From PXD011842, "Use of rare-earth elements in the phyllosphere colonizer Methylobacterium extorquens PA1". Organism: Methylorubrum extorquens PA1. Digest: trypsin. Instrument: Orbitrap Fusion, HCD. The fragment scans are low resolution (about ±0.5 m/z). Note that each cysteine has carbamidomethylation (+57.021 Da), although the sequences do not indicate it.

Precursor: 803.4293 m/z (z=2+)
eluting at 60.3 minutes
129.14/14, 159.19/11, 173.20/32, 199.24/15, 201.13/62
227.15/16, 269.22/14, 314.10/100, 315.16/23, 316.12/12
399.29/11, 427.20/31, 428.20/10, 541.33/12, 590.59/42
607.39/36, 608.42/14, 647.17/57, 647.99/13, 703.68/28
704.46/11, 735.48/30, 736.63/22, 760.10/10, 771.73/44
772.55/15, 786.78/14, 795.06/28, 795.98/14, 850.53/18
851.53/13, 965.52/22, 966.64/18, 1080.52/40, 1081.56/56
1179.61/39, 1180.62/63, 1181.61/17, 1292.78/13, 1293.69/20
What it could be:
  SLLIVDDDKPFSTR (prob. 0.99)
Formula: C71H116N18O24
Mass error: +1.9 ppm
Intensity explained: 57%
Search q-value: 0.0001
Precursor neutral mass: 1604.844 Da
Residues the ladder does not order: P10-R14
Fragment ions: 173.20 = a2 | 201.13 = b2 | 314.10 = b3 | 399.29 = a4 | 427.20 = b4 | 428.20 = b4 isotope | 590.59 = y10++ | 607.39 = y5 | 608.42 = y5 isotope | 647.17 = y11++ | 703.68 = y12++ | 735.48 = y6 | 760.10 = y13++ | 850.53 = y7 | 851.53 = y7 isotope | 965.52 = y8 | 1080.52 = y9 | 1179.61 = y10 | 1292.78 = y11